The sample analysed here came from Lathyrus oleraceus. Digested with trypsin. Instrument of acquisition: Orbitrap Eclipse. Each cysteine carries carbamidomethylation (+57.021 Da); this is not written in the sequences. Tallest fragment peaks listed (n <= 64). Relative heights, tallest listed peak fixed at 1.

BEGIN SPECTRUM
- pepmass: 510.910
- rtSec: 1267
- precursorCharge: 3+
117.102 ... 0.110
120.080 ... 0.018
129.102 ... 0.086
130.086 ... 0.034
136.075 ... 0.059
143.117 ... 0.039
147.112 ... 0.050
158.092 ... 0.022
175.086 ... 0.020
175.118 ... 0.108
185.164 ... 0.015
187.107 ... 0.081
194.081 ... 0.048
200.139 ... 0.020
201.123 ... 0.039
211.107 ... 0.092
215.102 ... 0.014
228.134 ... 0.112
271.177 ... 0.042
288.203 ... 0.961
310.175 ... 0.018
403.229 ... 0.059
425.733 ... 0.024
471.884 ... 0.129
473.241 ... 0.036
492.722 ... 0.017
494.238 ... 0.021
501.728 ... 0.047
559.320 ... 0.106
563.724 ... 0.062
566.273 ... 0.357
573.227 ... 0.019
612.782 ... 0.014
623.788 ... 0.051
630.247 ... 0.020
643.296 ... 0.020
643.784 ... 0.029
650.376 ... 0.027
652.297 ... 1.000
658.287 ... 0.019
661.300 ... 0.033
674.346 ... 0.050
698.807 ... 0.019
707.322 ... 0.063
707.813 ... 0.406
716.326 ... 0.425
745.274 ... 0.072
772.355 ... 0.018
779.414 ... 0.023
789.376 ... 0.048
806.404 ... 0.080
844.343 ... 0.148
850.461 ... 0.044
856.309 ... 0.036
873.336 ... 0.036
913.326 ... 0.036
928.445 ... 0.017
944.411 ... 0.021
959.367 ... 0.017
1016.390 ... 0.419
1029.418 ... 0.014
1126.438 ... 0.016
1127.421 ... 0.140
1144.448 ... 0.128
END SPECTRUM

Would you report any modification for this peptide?
No modifications to list.

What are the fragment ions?
158.092 [y1-17], 175.118 [y1], 187.107 [internal VD-28], 200.139 [a2], 211.107 [b2-17], 215.102 [internal VD], 228.134 [b2], 271.177 [y2-17], 288.203 [y2], 403.229 [y3], 473.241 [y8^2+], 559.320 [y5], 566.273 [y10^2+], 623.788 [y11^2+], 643.296 [y12-18^2+], 643.784 [y12-17^2+], 652.297 [y12^2+], 674.346 [y6], 707.322 [y13-18^2+], 707.813 [y13-17^2+], 716.326 [y13^2+], 789.376 [y7], 928.445 [y8-17], 1029.418 [b10]

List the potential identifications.
VQGDGERDDGVDLR
Probability: 99%
Alternatives: none

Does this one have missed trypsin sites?
Yes; the enzyme missed 1, after R7.

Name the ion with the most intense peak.
The signal at m/z 652.297 corresponds to y12^2+, namely the last 12 residues (GDGERDDGVDLR), charge 2+.

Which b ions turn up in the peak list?
b2 and b10.

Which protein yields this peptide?
PRC-barrel-like protein (KIW84_033905, A0A9D4XYW6, Pisum sativum), residues 127 to 140.